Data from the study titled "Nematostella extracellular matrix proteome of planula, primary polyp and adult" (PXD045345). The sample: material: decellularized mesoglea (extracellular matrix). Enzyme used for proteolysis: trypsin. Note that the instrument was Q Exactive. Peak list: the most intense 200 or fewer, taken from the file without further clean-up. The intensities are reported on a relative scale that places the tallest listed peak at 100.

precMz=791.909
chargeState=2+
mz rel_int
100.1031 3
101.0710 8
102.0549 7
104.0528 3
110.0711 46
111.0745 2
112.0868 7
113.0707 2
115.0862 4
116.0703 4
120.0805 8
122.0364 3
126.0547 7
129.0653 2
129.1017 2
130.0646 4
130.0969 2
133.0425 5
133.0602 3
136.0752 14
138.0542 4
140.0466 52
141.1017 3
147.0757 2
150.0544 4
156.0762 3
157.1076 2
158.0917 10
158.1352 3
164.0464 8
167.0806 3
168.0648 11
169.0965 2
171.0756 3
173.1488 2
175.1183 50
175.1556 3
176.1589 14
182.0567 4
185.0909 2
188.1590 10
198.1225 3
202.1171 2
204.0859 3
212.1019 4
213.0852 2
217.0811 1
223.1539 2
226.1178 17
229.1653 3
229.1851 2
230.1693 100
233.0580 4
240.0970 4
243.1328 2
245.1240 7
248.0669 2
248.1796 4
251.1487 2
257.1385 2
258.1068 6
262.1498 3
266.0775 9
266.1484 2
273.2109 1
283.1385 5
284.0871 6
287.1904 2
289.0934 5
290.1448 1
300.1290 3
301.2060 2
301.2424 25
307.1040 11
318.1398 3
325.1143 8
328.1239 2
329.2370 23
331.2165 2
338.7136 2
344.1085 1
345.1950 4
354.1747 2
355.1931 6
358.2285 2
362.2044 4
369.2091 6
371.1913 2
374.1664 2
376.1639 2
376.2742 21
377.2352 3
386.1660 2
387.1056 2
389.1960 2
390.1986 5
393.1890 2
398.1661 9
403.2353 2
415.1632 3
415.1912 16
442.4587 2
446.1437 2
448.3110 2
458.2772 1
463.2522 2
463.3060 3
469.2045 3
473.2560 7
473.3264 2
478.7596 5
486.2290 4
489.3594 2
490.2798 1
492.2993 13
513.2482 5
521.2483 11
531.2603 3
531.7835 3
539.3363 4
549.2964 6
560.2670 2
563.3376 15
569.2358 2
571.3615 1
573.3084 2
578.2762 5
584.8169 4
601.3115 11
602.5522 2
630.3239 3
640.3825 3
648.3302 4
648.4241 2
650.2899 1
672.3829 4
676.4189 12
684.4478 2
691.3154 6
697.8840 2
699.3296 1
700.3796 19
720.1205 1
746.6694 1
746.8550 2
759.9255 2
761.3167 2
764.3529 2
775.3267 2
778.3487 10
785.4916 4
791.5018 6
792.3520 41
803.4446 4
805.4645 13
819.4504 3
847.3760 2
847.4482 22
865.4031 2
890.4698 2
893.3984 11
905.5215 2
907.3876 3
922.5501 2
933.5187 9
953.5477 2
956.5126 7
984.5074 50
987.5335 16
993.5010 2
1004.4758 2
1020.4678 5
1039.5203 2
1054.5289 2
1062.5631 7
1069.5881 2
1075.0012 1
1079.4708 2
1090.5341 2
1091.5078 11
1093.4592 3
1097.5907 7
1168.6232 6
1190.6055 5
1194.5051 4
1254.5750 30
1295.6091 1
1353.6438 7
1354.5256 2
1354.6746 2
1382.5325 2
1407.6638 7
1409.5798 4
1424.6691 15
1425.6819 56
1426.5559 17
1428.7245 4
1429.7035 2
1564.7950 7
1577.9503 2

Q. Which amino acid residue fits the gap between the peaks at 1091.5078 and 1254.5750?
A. Gap: 163.0672 | Match: tyrosine (Y) | Residue mass: 163.0633

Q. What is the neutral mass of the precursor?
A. Taking the proton mass 1.00728 off the m/z and then multiplying by 2 gives 1581.803 Da.

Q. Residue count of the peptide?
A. Peptide length = 11 residues.

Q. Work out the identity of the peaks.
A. 101.0710 (Imm-Q) | 102.0549 (Imm-E) | 104.0528 (Imm-M) | 112.0868 (Imm-R-NH3) | 136.0752 (Imm-Y) | 157.1076 (y1-H2O) | 158.0917 (y1-NH3) | 175.1183 (y1) | 230.1693 (tag ion) | 245.1240 (y2-NH3) | 262.1498 (y2) | 301.2424 (a1) | 329.2370 (b1) | 371.1913 (int. LEQ) | 376.1639 (y3-NH3) | 386.1660 (int. QEQ) | 393.1890 (y3) | 492.2993 (b2) | 521.2483 (y4) | 563.3376 (b3) | 648.4241 (a4) | 650.2899 (y5) | 676.4189 (b4) | 761.3167 (y6-NH3) | 778.3487 (y6) | 805.4645 (b5) | 905.5215 (a6) | 907.3876 (y7) | 933.5187 (b6) | 1020.4678 (y8) | 1062.5631 (b7) | 1091.5078 (y9) | 1254.5750 (y10)

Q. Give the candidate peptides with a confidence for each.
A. {"[TMT6plex]-VYALEQEQMSR": "99%"}

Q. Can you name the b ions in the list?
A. b1, b2, b3, b4, b5, b6 and b7.

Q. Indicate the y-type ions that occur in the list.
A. y1, y2, y3, y4, y5, y6, y7, y8, y9 and y10.